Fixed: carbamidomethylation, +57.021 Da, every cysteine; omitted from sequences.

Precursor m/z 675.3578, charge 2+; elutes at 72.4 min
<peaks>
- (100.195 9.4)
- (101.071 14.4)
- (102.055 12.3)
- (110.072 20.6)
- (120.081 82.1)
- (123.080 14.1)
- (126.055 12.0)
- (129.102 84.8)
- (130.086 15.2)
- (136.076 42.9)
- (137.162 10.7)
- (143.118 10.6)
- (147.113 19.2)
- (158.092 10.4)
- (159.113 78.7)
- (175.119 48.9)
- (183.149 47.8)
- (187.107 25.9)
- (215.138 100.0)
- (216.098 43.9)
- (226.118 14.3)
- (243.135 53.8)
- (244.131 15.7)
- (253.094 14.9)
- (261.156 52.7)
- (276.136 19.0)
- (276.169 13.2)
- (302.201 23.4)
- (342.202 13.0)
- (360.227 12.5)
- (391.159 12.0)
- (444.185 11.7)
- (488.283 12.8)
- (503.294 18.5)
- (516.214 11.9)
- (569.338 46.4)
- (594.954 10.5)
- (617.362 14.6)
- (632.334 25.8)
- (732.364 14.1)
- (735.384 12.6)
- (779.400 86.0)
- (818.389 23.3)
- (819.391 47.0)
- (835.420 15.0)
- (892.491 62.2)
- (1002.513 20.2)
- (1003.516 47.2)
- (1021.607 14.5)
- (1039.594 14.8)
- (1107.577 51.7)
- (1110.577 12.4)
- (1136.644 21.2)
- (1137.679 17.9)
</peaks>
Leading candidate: LESQLFENLTR
Confidence: 99%
Mods: none
Calculated monoisotopic mass: 1348.6987 Da
Bonds covered: 7 of 10
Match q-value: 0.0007
Fragment assignments: [(175.119, "y(1)+"), (276.169, "y(2)+"), (503.294, "y(4)+"), (632.334, "y(5)+"), (779.400, "y(6)+"), (892.491, "y(7)+"), (1107.577, "y(9)+"), (243.135, "b(2)+"), (158.092, "y(1)-NH3+"), (1003.516, "y(8)-NH3+"), (215.138, "a(2)+"), (391.159, "internal FEN"), (101.071, "imm. Q"), (102.055, "imm. E"), (120.081, "imm. F")]

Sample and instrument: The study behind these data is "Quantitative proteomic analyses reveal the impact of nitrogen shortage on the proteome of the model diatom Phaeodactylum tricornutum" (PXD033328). This sample is of Phaeodactylum tricornutum origin. Recorded for this sample: strain: Pt1 CCMP2561; material: cells; time: 7 days. Digest: trypsin. Which instrument and fragmentation? Q Exactive HF and HCD.